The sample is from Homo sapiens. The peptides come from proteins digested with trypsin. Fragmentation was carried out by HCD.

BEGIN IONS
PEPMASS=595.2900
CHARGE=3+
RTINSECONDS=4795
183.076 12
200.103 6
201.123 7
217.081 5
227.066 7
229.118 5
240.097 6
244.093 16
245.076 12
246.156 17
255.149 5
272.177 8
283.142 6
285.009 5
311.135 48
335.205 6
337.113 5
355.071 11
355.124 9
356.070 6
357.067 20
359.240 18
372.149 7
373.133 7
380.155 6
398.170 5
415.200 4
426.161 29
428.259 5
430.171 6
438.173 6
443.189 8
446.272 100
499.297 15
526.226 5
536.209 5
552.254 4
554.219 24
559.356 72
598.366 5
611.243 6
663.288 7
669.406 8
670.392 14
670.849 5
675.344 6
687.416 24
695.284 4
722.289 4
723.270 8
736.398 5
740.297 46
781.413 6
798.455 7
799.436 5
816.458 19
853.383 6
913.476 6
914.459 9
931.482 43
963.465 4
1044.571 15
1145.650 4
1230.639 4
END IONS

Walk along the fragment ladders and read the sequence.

Given a precursor m/z of 595.2900 and a charge of 3+, the neutral mass equals 1782.848 Da.

Starting from water plus a proton (19.018), the y series reads from the C-terminus:
y2 246.156: +227.138 = a mass that would fit A + R, or L/I + N, or Q + V
y3 359.240: +113.084 = L/I
y4 446.272: +87.032 = S
y5 559.356: +113.084 = L/I
y6 687.416: +128.060 = Q
y7 816.458: +129.042 = E
y8 931.482: +115.024 = D
y9 1044.571: +113.089 = L/I
y10 1230.639: +186.068 = W
Step from the final y ion to the whole peptide (MH+): 553.22 = unidentified residues

b ladder as read from the N-terminus, with a proton (1.007) as the base:
b ion 183.076: +182.069 = unidentified residues
b ion 311.135: +128.059 = Q
b ion 426.161: +115.026 = D
b ion 554.219: +128.058 = Q
b ion 740.297: +186.078 = W
b ion 853.383: +113.086 = L/I

Together the steps give <182.069>QDQWLDEQLSL<227.138>, with each open stretch written as its mass. L is written for L/I.

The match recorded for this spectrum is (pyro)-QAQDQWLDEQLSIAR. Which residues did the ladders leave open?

- (pyro)-QA: calculated 182.069, observed 182.069
- AR: calculated 227.138, observed 227.138
The whole peptide comes to 1782.854 Da, against 1782.848 measured.

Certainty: 99%
Identified fragments: 246.156: y2+; 359.240: y3+; 446.272: y4+; 559.356: y5+; 687.416: y6+; 816.458: y7+; 931.482: y8+; 1044.571: y9+; 1230.639: y10+; 183.076: b2+; 311.135: b3+; 426.161: b4+; 554.219: b5+; 740.297: b6+; 853.383: b7+; 428.259: y4-H2O+; 669.406: y6-H2O+; 670.392: y6-NH3+; 335.205: y6-H2O++; 799.436: y7-NH3+; 913.476: y8-H2O+; 914.459: y8-NH3+; 670.849: y11-H2O++; 536.209: b5-H2O+; 722.289: b6-H2O+; 723.270: b6-NH3+; 283.142: a3+; 526.226: a5+; 200.103: int. AQ; 201.123: int. LS; 217.081: int. DE-CO; 227.066: int. DE-H2O; 229.118: int. LD; 244.093: int. QD; 245.076: int. DE; 355.124: int. DEQ-H2O; 372.149: int. QDQ; 373.133: int. DEQ; 415.200: int. WLD; 430.171: int. DQW; 443.189: int. AQDQ